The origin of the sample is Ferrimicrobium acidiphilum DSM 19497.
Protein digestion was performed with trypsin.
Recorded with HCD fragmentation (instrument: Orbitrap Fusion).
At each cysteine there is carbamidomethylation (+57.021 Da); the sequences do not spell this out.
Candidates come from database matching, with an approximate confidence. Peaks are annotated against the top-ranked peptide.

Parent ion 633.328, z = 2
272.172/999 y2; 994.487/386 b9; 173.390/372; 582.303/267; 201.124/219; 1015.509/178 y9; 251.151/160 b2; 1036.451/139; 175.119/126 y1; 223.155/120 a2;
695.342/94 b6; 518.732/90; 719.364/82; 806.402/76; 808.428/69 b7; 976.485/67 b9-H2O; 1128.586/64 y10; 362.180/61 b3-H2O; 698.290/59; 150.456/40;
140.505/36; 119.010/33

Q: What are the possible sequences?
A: HLESDILAN[Deamidated]PR
Posterior probability: 99%
Lower-ranked matches: none close

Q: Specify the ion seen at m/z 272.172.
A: m/z 272.172 is assigned as y2, that is, the last 2 residues (PR), charge 1+.